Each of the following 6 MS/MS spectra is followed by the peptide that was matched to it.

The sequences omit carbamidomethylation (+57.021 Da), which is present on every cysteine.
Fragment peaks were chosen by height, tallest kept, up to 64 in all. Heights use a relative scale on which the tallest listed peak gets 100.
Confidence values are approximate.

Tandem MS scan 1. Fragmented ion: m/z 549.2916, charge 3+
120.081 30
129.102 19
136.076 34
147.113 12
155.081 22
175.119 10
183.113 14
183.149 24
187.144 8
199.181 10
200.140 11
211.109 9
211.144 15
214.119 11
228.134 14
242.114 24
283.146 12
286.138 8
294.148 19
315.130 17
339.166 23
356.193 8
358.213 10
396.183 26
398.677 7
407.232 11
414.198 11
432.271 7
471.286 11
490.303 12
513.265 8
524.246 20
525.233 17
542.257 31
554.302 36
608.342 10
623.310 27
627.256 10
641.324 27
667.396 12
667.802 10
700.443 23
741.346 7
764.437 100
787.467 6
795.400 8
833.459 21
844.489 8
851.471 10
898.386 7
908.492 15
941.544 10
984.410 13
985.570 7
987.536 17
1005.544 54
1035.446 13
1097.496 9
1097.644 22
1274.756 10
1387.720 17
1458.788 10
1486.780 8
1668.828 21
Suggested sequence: QVQGEVPGSPIFIM[+15.9949]K
Probability correct: 0.99
Other contenders: none in contention
Error: -0.9 ppm
Explained intensity: 68%
Peak assignments: 120.081: immonium F, 129.102: y1-H2O, 147.113: y1, 155.081: internal PG, 183.149: internal PI-CO, 200.140: a2, 211.109: b2-NH3, 211.144: internal PI, 228.134: b2, 242.114: internal PGS, 286.138: internal GEV, 294.148: y2, 315.130: internal QGE, 339.166: b3-NH3, 356.193: b3, 358.213: internal PIF, 407.232: y3, 414.198: internal VQGE, 490.303: y4-CH4SO, 524.246: b5-H2O, 525.233: b5-NH3, 542.257: b5, 554.302: y4, 623.310: b6-H2O, 641.324: b6, 700.443: y6-CH4SO, 764.437: y6, 787.467: y7-CH4SO, 795.400: b8, 833.459: y7-H2O, 844.489: y8-CH4SO, 851.471: y7, 908.492: y8, 941.544: y9-CH4SO, 987.536: y9-H2O, 1005.544: y9

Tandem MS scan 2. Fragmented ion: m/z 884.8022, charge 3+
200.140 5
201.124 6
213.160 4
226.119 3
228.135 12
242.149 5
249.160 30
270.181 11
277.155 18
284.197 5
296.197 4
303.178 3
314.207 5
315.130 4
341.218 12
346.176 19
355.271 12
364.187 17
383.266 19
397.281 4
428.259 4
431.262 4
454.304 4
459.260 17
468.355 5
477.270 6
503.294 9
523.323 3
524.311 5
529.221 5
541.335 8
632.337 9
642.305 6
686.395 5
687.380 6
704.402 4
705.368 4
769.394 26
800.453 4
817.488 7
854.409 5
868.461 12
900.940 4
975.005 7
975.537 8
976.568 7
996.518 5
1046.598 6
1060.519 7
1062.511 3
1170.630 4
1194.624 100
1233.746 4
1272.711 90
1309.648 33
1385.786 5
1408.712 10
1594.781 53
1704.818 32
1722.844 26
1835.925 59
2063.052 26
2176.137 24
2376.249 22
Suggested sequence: YISILNIIQGEVDPTQVHESLQR
Probability correct: 0.99
Other contenders: none in contention
Error: -2.7 ppm
Explained intensity: 71%
Peak assignments: 200.140: internal LN-CO, 201.124: internal IS, 228.135: internal LN, 242.149: internal IQ, 249.160: a2, 277.155: b2, 296.197: internal ISI-H2O, 303.178: y2, 314.207: internal ISI, 315.130: internal QGE, 341.218: internal ILN, 346.176: b3-H2O, 364.187: b3, 454.304: internal ILNI, 459.260: b4-H2O, 477.270: b4, 503.294: y4, 632.337: y5, 704.402: b6, 769.394: y6, 800.453: b7-NH3, 817.488: b7, 868.461: y7, 975.005: y17^2, 996.518: y8, 1194.624: y10, 1309.648: y11, 1408.712: y12, 1594.781: y14, 1704.818: y15-H2O, 1722.844: y15, 1835.925: y16, 2063.052: y18, 2176.137: y19, 2376.249: y21

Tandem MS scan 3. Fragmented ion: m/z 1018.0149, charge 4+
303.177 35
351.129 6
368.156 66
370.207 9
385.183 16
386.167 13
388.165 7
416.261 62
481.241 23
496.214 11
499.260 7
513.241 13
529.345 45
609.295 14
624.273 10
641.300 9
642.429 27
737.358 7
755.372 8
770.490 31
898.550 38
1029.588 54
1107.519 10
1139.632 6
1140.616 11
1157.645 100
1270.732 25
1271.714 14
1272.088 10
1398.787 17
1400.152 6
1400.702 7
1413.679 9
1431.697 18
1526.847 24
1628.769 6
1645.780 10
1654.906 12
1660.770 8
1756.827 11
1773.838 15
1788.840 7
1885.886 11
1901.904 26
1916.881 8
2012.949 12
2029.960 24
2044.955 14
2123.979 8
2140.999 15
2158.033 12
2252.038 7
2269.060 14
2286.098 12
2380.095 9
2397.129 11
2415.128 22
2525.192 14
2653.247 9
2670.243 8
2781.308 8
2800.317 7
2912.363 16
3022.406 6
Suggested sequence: EQQLQQSQHPQVSQQQQQQQQQQIQMQQLLLQR
Probability correct: 0.99
Other contenders: none in contention
Error: -0.1 ppm
Explained intensity: 75%
Peak assignments: 303.177: y2, 368.156: b3-H2O, 370.207: internal QQL, 385.183: internal QQQ, 386.167: b3, 388.165: internal QMQ, 416.261: y3, 481.241: b4-H2O, 513.241: internal QQQQ, 529.345: y4, 609.295: b5-H2O, 642.429: y5, 737.358: b6-H2O, 755.372: b6, 770.490: y6, 898.550: y7, 1029.588: y8, 1107.519: b9, 1140.616: y9-NH3, 1157.645: y9, 1270.732: y10, 1398.787: y11, 1400.152: b23^2, 1413.679: b12-H2O, 1431.697: b12, 1526.847: y12, 1628.769: b14-H2O, 1654.906: y13, 1756.827: b15-H2O, 1885.886: b16-NH3, 2012.949: b17-H2O, 2140.999: b18-H2O, 2269.060: b19-H2O, 2397.129: b20-H2O, 2415.128: b20, 2525.192: b21-H2O, 2653.247: b22-H2O, 2781.308: b23-H2O

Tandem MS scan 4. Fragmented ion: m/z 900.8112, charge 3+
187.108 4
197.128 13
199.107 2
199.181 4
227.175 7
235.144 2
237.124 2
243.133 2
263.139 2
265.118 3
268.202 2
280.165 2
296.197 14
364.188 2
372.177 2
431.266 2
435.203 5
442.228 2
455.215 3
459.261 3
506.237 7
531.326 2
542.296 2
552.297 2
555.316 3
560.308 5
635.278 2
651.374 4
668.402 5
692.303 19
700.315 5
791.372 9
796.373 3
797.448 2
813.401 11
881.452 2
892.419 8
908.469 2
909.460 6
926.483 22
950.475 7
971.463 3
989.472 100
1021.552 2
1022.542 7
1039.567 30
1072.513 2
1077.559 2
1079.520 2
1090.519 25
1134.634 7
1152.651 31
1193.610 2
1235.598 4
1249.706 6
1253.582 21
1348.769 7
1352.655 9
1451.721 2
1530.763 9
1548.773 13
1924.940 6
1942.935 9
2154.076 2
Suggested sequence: LLIDNVEELLPVVYTPTVGEACQK
Probability correct: 0.99
Other contenders: none in contention
Error: +1.0 ppm
Explained intensity: 86%
Peak assignments: 197.128: internal PV, 199.107: internal TP, 199.181: a2, 227.175: b2, 235.144: internal VY-CO, 237.124: internal YT-CO, 243.133: internal EL, 263.139: internal VY, 265.118: internal YT, 296.197: internal PVV, 364.188: internal VYT, 372.177: internal EEL, 435.203: y3, 442.228: internal IDNV, 459.261: internal PVVY, 506.237: y4, 552.297: b5-NH3, 560.308: internal PVVYT, 635.278: y5, 651.374: b6-NH3, 668.402: b6, 692.303: y6, 791.372: y7, 797.448: b7, 892.419: y8, 908.469: b8-H2O, 909.460: b8-NH3, 926.483: b8, 971.463: y9-H2O, 989.472: y9, 1021.552: b9-H2O, 1022.542: b9-NH3, 1039.567: b9, 1072.513: y10-H2O, 1090.519: y10, 1134.634: b10-H2O, 1152.651: b10, 1249.706: b11, 1253.582: y11, 1348.769: b12, 1352.655: y12, 1451.721: y13, 1530.763: y14-H2O, 1548.773: y14

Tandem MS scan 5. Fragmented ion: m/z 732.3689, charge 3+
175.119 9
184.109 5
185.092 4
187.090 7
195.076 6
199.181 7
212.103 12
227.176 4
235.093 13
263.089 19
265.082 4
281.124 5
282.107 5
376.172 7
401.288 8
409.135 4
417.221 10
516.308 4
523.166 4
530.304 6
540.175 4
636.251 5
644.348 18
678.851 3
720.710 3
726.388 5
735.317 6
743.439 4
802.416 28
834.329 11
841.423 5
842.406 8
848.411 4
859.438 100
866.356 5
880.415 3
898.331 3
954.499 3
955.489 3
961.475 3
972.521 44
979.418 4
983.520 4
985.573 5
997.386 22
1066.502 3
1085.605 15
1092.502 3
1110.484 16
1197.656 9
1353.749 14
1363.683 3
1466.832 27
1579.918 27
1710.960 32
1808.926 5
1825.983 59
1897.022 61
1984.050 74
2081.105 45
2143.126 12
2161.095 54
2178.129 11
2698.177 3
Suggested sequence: MMIVDDEYIIIGSANINQR
Probability correct: 0.99
Other contenders: none in contention
Error: +3.9 ppm
Explained intensity: 34%
Peak assignments: 175.119: y1, 235.093: a2, 263.089: b2, 376.172: b3, 417.221: y3, 523.166: internal DDEY, 530.304: y4, 644.348: y5, 802.416: y7, 834.329: b7, 841.423: y8-H2O, 842.406: y8-NH3, 859.438: y8, 955.489: y9-NH3, 972.521: y9, 1085.605: y10, 1110.484: b9

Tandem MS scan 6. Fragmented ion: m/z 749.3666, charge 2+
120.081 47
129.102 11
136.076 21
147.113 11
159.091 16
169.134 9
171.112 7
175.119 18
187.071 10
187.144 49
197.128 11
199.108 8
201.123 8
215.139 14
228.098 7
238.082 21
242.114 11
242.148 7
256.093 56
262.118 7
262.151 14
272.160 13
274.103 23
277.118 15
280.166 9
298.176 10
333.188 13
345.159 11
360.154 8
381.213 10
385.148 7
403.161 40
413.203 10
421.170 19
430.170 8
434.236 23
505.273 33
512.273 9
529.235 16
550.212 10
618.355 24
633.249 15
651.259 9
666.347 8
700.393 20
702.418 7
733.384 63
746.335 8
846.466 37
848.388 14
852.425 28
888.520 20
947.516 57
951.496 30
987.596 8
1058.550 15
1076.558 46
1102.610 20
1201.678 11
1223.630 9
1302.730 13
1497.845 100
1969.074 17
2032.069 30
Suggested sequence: EGFNVVWADVYAK
Probability correct: 0.99
Other contenders: none in contention
Error: -7.6 ppm
Explained intensity: 18%
Peak assignments: 120.081: immonium F, 129.102: y1-H2O, 136.076: immonium Y, 147.113: y1, 159.091: immonium W, 187.071: b2, 201.123: y2-NH3, 381.213: y3, 430.170: b4-H2O, 529.235: b5-H2O, 666.347: y6, 852.425: y7, 951.496: y8

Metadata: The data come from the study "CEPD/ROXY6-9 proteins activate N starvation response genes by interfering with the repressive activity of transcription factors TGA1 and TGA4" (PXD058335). Taxonomy: Arabidopsis thaliana. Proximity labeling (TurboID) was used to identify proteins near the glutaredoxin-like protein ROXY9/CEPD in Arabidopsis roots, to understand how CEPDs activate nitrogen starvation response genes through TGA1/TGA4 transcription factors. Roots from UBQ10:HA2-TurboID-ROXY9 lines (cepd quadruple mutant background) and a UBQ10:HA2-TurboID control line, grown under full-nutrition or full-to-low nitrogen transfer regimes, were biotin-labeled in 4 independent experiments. Roots labeled with 150 µM biotin for 1 h; streptavidin bead enrichment of biotinylated proteins, SDS-PAGE in-gel trypsin digest, C18 StageTip cleanup; nanoLC-MS/MS on Q Exactive HF, DDA top10 HCD. Digest: trypsin. Acquisition was done on Q Exactive HF. These are deconvoluted peaks, so an ion of higher charge, the precursor included, can appear at its 1+ m/z.